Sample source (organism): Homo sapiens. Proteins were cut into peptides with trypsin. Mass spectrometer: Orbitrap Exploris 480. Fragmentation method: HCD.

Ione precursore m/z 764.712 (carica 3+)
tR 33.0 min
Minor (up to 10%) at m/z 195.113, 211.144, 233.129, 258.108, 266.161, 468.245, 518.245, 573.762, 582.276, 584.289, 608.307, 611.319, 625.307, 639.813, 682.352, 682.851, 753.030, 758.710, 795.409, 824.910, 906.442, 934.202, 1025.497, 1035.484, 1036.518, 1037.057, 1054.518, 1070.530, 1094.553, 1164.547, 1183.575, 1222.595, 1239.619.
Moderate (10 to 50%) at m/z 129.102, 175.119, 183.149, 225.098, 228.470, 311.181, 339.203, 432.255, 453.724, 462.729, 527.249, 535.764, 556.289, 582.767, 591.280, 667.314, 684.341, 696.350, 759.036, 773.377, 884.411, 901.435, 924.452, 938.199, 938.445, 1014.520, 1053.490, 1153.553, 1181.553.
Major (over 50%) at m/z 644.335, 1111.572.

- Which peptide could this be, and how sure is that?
  GPRPSGDKEEQPLQEPDSGLR
Confidence: near certain, 99%

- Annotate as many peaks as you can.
  y1 +R = 175.119 | y4 +SGL = 432.255 | y6 +PD = 644.335 | y7 +E = 773.377 | y8 +Q = 901.435 | y9 +L = 1014.520 | y10 +P = 1111.572 | y10++ = 556.289 | y11 +Q = 1239.619 | b3 +GPR = 311.181 | b7 = 667.314 | b8 +K = 795.409 | b9 +E = 924.452 | b9++ = 462.729 | b10 +E = 1053.490 | b10++ = 527.249 | b11 +Q = 1181.553 | b11++ = 591.280 | b13++ +PL = 696.350 | y8-NH3 = 884.411 | y10-NH3 = 1094.553 | y11-NH3 = 1222.595 | y11-H2O++ = 611.319 | b9-H2O = 906.442 | b9-H2O++ = 453.724 | b10-H2O = 1035.484 | b10-H2O++ = 518.245 | b11-H2O++ = 582.276 | b11-NH3++ = 582.767 | a10 = 1025.497 | a11 = 1153.553 | precursor-H2O+++ = 758.710 | precursor-NH3+++ = 759.036 | int. PL-CO = 183.149 | int. PL = 211.144 | int. EQ = 258.108 | int. QPL = 339.203 | int. EQPL = 468.245

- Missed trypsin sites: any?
  Yes; the enzyme missed 1, after K8.

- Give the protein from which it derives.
  Tumor suppressor candidate gene 1 protein (TUSC1, Q2TAM9), residues 178 to 198.

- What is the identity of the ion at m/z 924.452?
  m/z 924.452 corresponds to b9, i.e. the first 9 residues (GPRPSGDKE), charge 1+.

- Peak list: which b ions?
  b3, b7, b8, b9, b10, b11 and b13.